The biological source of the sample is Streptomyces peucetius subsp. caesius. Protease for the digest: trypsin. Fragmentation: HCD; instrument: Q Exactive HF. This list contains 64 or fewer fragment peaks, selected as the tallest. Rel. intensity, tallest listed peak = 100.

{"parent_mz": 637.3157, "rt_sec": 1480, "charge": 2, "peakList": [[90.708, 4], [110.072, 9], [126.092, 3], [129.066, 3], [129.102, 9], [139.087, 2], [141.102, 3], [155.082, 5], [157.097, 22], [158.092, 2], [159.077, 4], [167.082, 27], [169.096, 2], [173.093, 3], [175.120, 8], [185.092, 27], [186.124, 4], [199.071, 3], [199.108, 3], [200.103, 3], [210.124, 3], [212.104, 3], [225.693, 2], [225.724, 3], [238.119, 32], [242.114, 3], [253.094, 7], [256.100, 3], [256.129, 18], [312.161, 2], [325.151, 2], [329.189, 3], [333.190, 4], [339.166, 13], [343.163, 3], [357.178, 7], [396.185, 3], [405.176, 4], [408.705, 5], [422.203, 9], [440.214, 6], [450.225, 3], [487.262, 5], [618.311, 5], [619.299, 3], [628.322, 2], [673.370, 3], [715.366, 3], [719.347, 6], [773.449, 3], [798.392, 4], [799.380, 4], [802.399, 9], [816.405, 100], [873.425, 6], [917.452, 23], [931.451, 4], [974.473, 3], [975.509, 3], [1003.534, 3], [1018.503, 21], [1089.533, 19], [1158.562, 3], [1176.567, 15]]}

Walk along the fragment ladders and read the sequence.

Charge 2+ and m/z 637.3157 put the neutral mass of the precursor at 1272.617 Da.

The y series is read from the C-terminus and starts from water plus a proton (19.018):
y1 175.120: +156.102 = R
y3 329.189: +154.069 = tentatively G + P, order unknown
y5 487.262: +158.073 = tentatively A + S, or G + T, order unknown
y6 618.311: +131.049 = M
y7 719.347: +101.036 = T
y8 816.405: +97.058 = P
y9 917.452: +101.047 = T
y10 1018.503: +101.051 = T
y11 1089.533: +71.030 = A
y12 1176.567: +87.034 = S
Between the last y ion and the whole peptide (MH+): 97.06 = P

b ladder from the N-terminus, baseline proton = 1.007:
b2 185.092: +184.085 = tentatively P + S, order unknown
b3 256.129: +71.037 = A
b4 357.178: +101.049 = T

These singly charged ions give only part of the sequence: PSATTPTM<gap 158.073><gap 154.069>R.

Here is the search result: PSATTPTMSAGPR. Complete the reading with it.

158.073: SA, 158.069 by calculation
154.069: GP, 154.074 by calculation
Calculated mass 1272.613 Da; observed 1272.617 Da.

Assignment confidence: confident, 99%
Peak labels: 175.120 y1 +R; 329.189 y3 +GP; 487.262 y5 +SA; 618.311 y6 +M; 719.347 y7 +T; 816.405 y8 +P; 408.705 y8 2+; 917.452 y9 +T; 1018.503 y10 +T; 1089.533 y11 +A; 1176.567 y12 +S; 185.092 b2 +PS; 256.129 b3 +A; 357.178 b4 +T; 158.092 y1-NH3; 312.161 y3-NH3; 798.392 y8-H2O; 799.380 y8-NH3; 450.225 y9-H2O 2+; 1158.562 y12-H2O; 167.082 b2-H2O; 238.119 b3-H2O; 339.166 b4-H2O; 440.214 b5-H2O; 157.097 a2; 129.066 int(AG); 155.082 int(GP); 159.077 int(SA); 173.093 int(AT); 199.108 int(TP)